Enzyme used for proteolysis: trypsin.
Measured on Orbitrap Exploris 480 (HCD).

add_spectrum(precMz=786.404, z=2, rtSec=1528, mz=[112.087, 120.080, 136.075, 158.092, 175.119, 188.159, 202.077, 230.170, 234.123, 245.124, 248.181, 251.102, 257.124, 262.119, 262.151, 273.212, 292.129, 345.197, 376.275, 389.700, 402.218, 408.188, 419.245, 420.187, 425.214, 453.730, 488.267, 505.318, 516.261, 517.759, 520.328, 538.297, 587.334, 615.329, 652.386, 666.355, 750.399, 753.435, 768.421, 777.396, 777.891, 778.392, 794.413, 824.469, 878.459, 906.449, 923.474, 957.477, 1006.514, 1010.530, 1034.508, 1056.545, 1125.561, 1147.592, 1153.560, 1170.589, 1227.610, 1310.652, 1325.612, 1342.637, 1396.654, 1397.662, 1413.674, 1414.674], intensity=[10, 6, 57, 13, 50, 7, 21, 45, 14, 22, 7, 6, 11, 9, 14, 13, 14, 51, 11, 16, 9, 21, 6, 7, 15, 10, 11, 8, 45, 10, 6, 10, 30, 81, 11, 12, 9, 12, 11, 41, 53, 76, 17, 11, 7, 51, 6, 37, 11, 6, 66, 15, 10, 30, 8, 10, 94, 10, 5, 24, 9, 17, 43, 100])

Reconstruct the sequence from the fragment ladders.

From precursor m/z 786.404 and charge 2+, the neutral mass comes to 1570.793 Da.

For the y series, read from the C-terminus and start from water plus a proton (19.018):
y1 175.119: +156.101 = R
y2 262.151: +87.032 = S
y3 425.214: +163.063 = Y
y4 538.297: +113.083 = L/I
y5 666.355: +128.058 = Q
y6 794.413: +128.058 = Q
y7 957.477: +163.064 = Y
y8 1056.545: +99.068 = V
y9 1170.589: +114.044 = N
y10 1227.610: +57.021 = G
Delta (MH+ - last y): 344.19 = D with the terminal +229.16

Reading the b ions from the N-terminus, with a proton (1.007) as the start:
b1 345.197: +344.190 = D with the terminal +229.16
b2 402.218: +57.021 = G
b3 516.261: +114.043 = N
b4 615.329: +99.068 = V
b5 778.392: +163.063 = Y
b6 906.449: +128.057 = Q
b7 1034.508: +128.059 = Q
b8 1147.592: +113.084 = L/I
b9 1310.652: +163.060 = Y
Gap between the last b ion and the whole peptide (MH+, less water): 243.14 = a gap, perhaps R + S

The peptide comes out as [TMT6plex]-DGNVYQQIYSR, calculated mass 1570.794 Da. Telling L from I takes more than these masses.

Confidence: 0.99
Fragment ions: 112.087 = immonium R-NH3, 136.075 = immonium Y, 158.092 = y1-NH3, 175.119 = y1, 230.170 = whole tag, 245.124 = y2-NH3, 251.102 = int(YS), 257.124 = int(QQ), 262.151 = y2, 292.129 = int(YQ), 345.197 = b1, 402.218 = b2, 408.188 = y3-NH3, 420.187 = int(YQQ), 425.214 = y3, 488.267 = a3, 516.261 = b3, 538.297 = y4, 587.334 = a4, 615.329 = b4, 666.355 = y5, 750.399 = a5, 777.396 = parent-H2O(2+), 777.891 = parent-NH3(2+), 778.392 = b5, 794.413 = y6, 878.459 = a6, 906.449 = b6, 957.477 = y7, 1006.514 = a7, 1034.508 = b7, 1056.545 = y8, 1147.592 = b8, 1153.560 = y9-NH3, 1170.589 = y9, 1227.610 = y10, 1310.652 = b9